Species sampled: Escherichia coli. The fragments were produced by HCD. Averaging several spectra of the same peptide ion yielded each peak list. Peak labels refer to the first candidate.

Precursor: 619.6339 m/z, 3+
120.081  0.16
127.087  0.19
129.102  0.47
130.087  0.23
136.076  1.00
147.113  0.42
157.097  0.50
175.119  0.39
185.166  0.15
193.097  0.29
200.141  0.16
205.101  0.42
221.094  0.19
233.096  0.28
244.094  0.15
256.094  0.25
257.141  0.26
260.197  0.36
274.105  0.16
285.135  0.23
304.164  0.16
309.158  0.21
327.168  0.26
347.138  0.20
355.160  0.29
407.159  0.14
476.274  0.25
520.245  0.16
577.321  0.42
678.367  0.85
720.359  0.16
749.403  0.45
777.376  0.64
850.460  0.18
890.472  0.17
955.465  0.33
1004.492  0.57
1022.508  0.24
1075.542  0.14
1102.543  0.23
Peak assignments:
- immonium Y, 136.08
- y_6+, 678.37
- y_10-H2O+, 1004.49
- y_1-H2O+, 129.10
- y_7+, 749.40
- y_5+, 577.32
- y_1+, 147.11
- y_2+, 260.20
- b_4-H2O+, 355.16
- GY-CO internal, 193.10
- b_3-H2O+, 256.09
- y_4+, 476.27
- y_10+, 1022.51
- y_1-NH3+, 130.09
- GY internal, 221.09
- y_8+, 850.46
- b_3+, 274.11
- AGD internal, 244.09
- y_11-H2O+, 1075.54
- YAGD internal, 407.16
Match: EGSVK[Carbamyl]GYAGDTATTSEIK
How sure: 99%
Modified residues: carbamylation on K5
Formula: C77H125N21O32
Theoretical neutral mass: 1855.8800 Da
Explained intensity: 57%
Backbone bonds with an ion: 9 of 17
Protein match: Osmotically-inducible protein Y (osmY, P0AFH8)
Residues: 126-143
Protein's organism: Escherichia coli
Order taken from the database: E1-S3, V4-A8, G9-D10, S15-E16